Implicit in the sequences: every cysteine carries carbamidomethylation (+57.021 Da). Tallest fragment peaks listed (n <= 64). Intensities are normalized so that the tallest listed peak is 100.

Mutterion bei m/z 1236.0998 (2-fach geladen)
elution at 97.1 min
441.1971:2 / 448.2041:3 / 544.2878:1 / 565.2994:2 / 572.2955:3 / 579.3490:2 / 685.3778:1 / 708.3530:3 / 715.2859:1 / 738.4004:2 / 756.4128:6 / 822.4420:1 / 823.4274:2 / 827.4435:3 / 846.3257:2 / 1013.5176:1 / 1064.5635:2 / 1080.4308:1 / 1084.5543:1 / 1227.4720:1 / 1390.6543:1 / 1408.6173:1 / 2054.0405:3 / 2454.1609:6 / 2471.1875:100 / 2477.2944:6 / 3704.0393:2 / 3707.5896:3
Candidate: SQDSPEAMAYLTILENEVGYIK
ID confidence: good, 90%
Not ruled out: none
Calculated monoisotopic mass: 2470.1938 Da; Bond coverage: 7 of 21; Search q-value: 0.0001; Precursor neutral mass: 2470.185 Da
Interpreted peaks:
441.1971:2 ? / 448.2041:3 ? / 544.2878:1 ? / 565.2994:2 ? / 572.2955:3 ? / 579.3490:2 y5 / 685.3778:1 ? / 708.3530:3 ? / 715.2859:1 b7 / 738.4004:2 ? / 756.4128:6 ? / 822.4420:1 y7 / 823.4274:2 ? / 827.4435:3 ? / 846.3257:2 b8 / 1013.5176:1 ? / 1064.5635:2 y9 / 1080.4308:1 b10 / 1084.5543:1 ? / 1227.4720:1 ? / 1390.6543:1 ? / 1408.6173:1 ? / 2054.0405:3 y18 / 2454.1609:6 ? / 2471.1875:100 precursor / 2477.2944:6 ? / 3704.0393:2 ? / 3707.5896:3 ?

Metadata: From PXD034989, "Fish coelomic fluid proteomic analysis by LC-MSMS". The enzyme used for digestion was trypsin. Data were collected on timsTOF Pro.